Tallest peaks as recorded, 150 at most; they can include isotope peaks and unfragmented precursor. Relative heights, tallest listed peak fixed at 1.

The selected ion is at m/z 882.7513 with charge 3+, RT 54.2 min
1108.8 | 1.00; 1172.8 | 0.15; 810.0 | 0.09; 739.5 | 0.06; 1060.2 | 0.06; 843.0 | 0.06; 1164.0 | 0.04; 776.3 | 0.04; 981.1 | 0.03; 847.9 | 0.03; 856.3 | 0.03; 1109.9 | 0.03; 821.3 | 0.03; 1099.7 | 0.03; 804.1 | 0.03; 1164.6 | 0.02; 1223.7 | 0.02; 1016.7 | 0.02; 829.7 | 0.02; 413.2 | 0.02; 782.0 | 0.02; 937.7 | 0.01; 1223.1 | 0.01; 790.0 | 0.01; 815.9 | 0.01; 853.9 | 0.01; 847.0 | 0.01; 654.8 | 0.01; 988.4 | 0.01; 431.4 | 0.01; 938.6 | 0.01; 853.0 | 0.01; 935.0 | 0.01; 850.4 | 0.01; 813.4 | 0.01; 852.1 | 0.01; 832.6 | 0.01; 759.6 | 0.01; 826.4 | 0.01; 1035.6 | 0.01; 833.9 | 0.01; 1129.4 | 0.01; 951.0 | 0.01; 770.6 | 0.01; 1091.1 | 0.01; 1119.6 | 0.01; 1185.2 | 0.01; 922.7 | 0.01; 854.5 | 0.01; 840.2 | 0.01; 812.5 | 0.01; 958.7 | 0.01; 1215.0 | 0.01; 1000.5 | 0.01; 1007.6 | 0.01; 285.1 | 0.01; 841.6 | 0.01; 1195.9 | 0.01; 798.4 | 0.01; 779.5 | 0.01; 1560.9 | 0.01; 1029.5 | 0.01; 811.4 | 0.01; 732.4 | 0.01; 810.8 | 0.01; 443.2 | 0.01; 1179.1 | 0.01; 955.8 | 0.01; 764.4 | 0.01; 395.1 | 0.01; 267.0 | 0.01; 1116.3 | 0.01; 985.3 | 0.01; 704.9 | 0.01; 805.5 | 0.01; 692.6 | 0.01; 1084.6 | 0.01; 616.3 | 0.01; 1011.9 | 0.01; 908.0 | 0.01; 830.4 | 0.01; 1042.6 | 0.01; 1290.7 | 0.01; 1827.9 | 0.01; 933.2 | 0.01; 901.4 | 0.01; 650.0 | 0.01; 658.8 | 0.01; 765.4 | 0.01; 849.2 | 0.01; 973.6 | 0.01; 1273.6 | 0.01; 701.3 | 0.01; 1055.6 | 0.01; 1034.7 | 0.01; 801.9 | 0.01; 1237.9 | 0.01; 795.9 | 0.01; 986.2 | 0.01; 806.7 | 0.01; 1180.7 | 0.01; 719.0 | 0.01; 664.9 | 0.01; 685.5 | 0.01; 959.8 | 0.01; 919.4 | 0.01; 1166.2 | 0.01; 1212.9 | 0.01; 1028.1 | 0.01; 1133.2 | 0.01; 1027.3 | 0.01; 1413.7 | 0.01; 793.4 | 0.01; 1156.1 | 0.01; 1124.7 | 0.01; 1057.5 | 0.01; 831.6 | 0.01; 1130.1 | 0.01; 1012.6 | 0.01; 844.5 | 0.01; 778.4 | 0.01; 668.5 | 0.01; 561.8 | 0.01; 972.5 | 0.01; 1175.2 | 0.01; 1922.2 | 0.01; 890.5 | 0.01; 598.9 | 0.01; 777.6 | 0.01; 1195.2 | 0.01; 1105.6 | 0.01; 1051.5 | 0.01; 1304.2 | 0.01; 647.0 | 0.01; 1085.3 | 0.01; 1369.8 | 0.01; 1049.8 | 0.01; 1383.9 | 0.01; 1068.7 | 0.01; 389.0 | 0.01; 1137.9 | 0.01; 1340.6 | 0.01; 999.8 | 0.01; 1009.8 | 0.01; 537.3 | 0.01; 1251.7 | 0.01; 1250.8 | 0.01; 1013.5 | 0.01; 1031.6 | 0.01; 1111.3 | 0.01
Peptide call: NSTQPSASSEQERPWQEISDEIK
P(correct): 90%
Elemental formula: C110H172N32O44
Theoretical neutral mass: 2645.2205 Da
Precursor mass error: +4.4 ppm
Bonds covered: 4 of 22
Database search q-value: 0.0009
Measured neutral mass: 2645.232 Da
What each peak is:
739.5 y19^3
810.0 y21-H2O^3
981.1 y16^2
1060.2 y18^2
1099.7 y19-H2O^2
1108.8 y19^2
1172.8 y20^2

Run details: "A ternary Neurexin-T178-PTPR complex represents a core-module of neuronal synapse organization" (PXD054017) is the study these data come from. The study covers Mus musculus and Rattus norvegicus. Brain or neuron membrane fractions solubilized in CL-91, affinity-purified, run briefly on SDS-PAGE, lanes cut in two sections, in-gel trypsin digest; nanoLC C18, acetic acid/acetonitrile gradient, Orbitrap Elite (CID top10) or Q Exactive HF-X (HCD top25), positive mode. Sample details: material: brain membrane fraction; treatment: affinity purification with anti-CAC1E; method: Orbitrap Elite, CID top10. Proteins were cut into peptides with trypsin. Fragmentation mode: CID. Fragment m/z values are accurate only to about 0.5.